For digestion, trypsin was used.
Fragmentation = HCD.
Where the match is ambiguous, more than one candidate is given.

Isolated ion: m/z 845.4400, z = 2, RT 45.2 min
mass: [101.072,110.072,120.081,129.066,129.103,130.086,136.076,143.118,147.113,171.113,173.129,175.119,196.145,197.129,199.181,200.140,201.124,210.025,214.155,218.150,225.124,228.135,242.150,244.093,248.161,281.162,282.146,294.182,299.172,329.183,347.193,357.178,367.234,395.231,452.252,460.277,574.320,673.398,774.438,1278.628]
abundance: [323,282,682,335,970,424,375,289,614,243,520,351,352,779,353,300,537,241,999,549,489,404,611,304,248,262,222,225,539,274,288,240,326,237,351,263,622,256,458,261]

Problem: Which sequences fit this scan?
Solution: QLGLGADNFTVNLEAK
ID confidence: 90%

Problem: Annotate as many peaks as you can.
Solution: 147.11 = y1; 218.15 = y2; 347.19 = y3; 460.28 = y4; 574.32 = y5; 774.44 = y7; 1278.63 = y12; 242.15 = b2; 299.17 = b3; 129.10 = y1-H2O; 130.09 = y1-NH3; 200.14 = y2-H2O; 201.12 = y2-NH3; 329.18 = y3-H2O; 225.12 = b2-NH3; 281.16 = b3-H2O; 282.15 = b3-NH3; 395.23 = b4-NH3; 452.25 = b5-NH3; 101.07 = a1; 214.16 = a2; 129.07 = int GA; 143.12 = int LG-CO; 171.11 = int LG; 228.14 = int NL; 244.09 = int GAD; 357.18 = int NLE; 120.08 = imm(F)

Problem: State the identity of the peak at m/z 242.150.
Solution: That's b2 at m/z 242.150, in other words the first 2 residues (QL), charge 1+.

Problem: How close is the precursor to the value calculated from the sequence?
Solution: The calculated m/z comes out at 845.4440, for an error of -4.7 ppm.

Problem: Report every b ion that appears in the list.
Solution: b2 and b3.